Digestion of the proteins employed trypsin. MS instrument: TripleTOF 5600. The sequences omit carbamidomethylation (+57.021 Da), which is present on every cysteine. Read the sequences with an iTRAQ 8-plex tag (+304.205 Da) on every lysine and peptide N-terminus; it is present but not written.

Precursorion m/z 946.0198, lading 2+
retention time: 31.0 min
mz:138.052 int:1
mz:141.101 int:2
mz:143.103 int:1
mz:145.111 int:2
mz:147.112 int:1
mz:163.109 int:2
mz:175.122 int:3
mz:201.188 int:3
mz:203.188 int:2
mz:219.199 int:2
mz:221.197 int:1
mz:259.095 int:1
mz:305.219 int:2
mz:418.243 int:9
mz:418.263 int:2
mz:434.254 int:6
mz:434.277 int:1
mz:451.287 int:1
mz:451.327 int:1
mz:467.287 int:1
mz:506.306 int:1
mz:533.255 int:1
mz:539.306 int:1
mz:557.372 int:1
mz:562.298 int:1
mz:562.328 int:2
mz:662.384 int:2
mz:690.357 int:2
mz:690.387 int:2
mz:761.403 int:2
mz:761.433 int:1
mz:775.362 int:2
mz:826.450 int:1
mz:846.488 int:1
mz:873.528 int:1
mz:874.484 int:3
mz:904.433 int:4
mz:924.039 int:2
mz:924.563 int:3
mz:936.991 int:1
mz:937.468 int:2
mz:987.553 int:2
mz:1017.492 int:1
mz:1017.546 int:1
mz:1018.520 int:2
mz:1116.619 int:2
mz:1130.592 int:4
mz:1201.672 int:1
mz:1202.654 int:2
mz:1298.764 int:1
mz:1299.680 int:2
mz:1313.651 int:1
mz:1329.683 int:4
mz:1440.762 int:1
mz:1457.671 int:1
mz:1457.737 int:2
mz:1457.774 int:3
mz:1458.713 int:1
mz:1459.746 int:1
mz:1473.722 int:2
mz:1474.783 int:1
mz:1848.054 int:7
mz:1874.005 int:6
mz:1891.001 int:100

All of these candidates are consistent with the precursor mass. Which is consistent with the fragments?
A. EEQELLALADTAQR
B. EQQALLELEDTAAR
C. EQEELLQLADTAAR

Choose B, EQQALLELEDTAAR.

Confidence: 99%
Annotated peaks:
175.12  y_1
418.24  y_4
904.43  y_8
1130.59  y_10
1329.68  y_12
1457.77  y_13
434.25  b_1
761.40  b_4
874.48  b_5
1116.62  b_7
662.38  a_3
936.99  p-H2O^2
1891.00  p